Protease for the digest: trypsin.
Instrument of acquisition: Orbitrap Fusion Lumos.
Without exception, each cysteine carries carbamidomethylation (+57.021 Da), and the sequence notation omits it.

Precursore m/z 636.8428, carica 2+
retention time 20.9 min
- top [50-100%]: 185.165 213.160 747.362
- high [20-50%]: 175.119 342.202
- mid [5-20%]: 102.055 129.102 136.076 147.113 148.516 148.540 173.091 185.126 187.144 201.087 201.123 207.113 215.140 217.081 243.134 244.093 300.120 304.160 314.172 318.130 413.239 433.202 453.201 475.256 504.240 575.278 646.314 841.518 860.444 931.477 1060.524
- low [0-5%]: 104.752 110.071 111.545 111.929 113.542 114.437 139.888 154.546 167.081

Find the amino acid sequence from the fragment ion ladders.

Since the precursor at m/z 636.8428 has charge 2+, its neutral mass is 1271.671 Da.

The y series goes from the C-terminus, and its starting value is water plus a proton (19.018):
y1 175.119: +156.101 = R
y2 304.160: +129.041 = E
y3 433.202: +129.042 = E
y4 504.240: +71.038 = A
y5 575.278: +71.038 = A
y6 646.314: +71.036 = A
y7 747.362: +101.048 = T
y8 860.444: +113.082 = L/I
y9 931.477: +71.033 = A
y10 1060.524: +129.047 = E
Spacing between the final y ion and MH+: 212.15 = a gap that may be L/I + V (this step gives no order)

b series, reading in from the N-terminus, initial value a proton (1.007):
b2 213.160: +212.153 = a gap that may be L/I + V (this step gives no order)
b3 342.202: +129.042 = E
b4 413.239: +71.037 = A

Combined: [212.153]EALTAAAEER. These steps give only the mass of each gap. Mass does not tell L from I, so L stands for either.

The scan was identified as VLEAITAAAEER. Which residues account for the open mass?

212.153: VL, 212.152 by calculation
The whole peptide comes to 1271.672 Da, against 1271.671 measured.

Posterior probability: 0.99
Marked peaks: [(175.119, "y(1)"), (304.160, "y(2)"), (433.202, "y(3)"), (504.240, "y(4)"), (575.278, "y(5)"), (646.314, "y(6)"), (747.362, "y(7)"), (860.444, "y(8)"), (931.477, "y(9)"), (1060.524, "y(10)"), (213.160, "b(2)"), (342.202, "b(3)"), (413.239, "b(4)"), (185.165, "a(2)"), (173.091, "int TA"), (185.126, "int AI"), (187.144, "int IT-CO"), (201.087, "int EA"), (215.140, "int IT"), (243.134, "int LE"), (314.172, "int LEA"), (102.055, "imm(E)")]